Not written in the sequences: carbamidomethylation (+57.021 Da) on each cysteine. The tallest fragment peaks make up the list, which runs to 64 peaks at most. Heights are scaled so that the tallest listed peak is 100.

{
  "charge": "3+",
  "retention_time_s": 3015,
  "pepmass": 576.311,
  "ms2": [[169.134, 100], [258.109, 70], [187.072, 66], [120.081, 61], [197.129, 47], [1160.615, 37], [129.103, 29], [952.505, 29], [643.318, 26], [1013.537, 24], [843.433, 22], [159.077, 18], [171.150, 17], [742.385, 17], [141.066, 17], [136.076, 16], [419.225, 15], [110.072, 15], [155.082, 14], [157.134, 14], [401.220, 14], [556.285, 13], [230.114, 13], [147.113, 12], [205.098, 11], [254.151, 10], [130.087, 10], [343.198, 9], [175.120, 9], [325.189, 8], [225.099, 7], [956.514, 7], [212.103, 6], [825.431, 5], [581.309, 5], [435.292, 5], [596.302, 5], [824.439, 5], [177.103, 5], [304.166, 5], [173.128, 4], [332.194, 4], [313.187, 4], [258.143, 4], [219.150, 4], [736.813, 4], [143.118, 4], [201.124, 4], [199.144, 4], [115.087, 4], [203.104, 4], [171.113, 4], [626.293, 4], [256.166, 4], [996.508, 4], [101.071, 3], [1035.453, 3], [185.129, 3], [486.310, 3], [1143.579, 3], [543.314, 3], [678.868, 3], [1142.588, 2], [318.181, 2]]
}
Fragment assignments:
| m/z | ion |
|---|---|
| 147.113 | y1 +K |
| 332.194 | y3 +NA |
| 419.225 | y4 +S |
| 556.285 | y5 +H |
| 643.318 | y6 +S |
| 742.385 | y7 +V |
| 843.433 | y8 +T |
| 956.514 | y9 +L |
| 1013.537 | y10 +G |
| 1160.615 | y11 +F |
| 678.868 | y13++ +PV |
| 187.072 | b2 +AD |
| 258.109 | b3 +A |
| 129.103 | y1-H2O |
| 130.087 | y1-NH3 |
| 201.124 | y2-NH3 |
| 626.293 | y6-NH3 |
| 825.431 | y8-H2O |
| 996.508 | y10-NH3 |
| 1142.588 | y11-H2O |
| 1143.579 | y11-NH3 |
| 159.077 | a2 |
| 230.114 | a3 |
| 143.118 | GL-CO internal |
| 157.134 | AI-CO internal |
| 169.134 | PV-CO internal |
| 171.113 | GL internal |
| 177.103 | FG-CO internal |
| 185.129 | AI internal |
| 197.129 | PV internal |
| 205.098 | FG internal |
| 225.099 | SH internal |
| 304.166 | VFG internal |
| 318.181 | FGL internal |
| 401.220 | PVFG internal |
| 110.072 | Imm-H |
| 120.081 | Imm-F |
Possible sequences:
* ADAIPVFGLTVSHSNAK 0.99
Modified residues: none | Monoisotopic mass: 1725.9050 Da | Intensity explained: 77% | Bond coverage: 13 of 16 | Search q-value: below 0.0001 | From protein: Autotransporter domain-containing protein (HMPREF9195_01204, A0AA87NRW3) | Residues the ladder does not order: A1-D2, P5-V6, N15-A16

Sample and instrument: Sample details: material: cell pellet. The digest was prepared with trypsin. Measured on Q Exactive.